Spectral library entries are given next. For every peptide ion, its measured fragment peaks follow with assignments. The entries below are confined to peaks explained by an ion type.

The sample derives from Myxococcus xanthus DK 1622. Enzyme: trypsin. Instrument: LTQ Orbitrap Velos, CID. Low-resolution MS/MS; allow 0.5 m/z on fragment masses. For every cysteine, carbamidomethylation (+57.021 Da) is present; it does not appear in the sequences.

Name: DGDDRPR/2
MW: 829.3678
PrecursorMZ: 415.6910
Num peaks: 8
157.1 4 y1-H2O
175.1 9 y1
272.3 45 y2 or y4^2
358.3 100 y6^2
403.2 4 b4
406.9 60 p-H2O^2
543.4 4 y4
559.2 3 b5
Probability correct: 0.95

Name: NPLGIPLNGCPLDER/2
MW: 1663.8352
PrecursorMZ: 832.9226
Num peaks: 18
304.2 3 y2
307.2 4 b3-H2O
365.1 11 b4-NH3
382.1 12 b4
467.3 12 a5
477.2 3 b5-H2O
478.2 14 b5-NH3
495.2 26 b5
585.8 11 y10^2
629.3 12 y5
819.6 4 b8
823.8 3 p-H2O^2
846.4 7 y7
1036.5 5 b10
1170.6 100 y10
1171.5 22 y10+i
1283.7 4 y11
1340.7 16 y12
Probability correct: 0.99

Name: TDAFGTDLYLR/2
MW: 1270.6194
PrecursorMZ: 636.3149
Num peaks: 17
217.2 14 b2
288.1 25 b3 or y2
407.2 26 a4
435.2 21 b4
451.3 21 y3
528.3 14 y9^2
564.5 17 y4
627.3 65 p-H2O^2
679.4 21 y5
780.6 22 y6
803.5 7 b8-H2O
837.5 100 y7
838.5 7 y7+i
966.6 11 b9-H2O or y8-H2O
984.6 51 y8
1055.7 24 y9
1097.6 8 b10
Probability correct: 0.99

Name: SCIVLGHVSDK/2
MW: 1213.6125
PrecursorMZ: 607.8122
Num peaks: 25
248.0 36 b2
349.2 19 y3
361.2 43 b3
362.4 11 b3+i
432.3 11 a4
442.5 8 b4-H2O
448.2 13 y4
460.3 32 b4
484.3 19 y9^2
573.3 19 b5
585.3 31 y5
586.3 14 y5+i
599.1 30 p-H2O^2
642.4 100 y6
643.4 36 y6+i
755.5 81 y7
756.5 30 y7+i
767.5 13 b7
854.5 82 y8
855.5 34 y8+i
866.6 23 b8
867.6 10 b8+i
953.5 15 b9
967.6 49 y9
968.6 26 y9+i
Probability correct: 0.99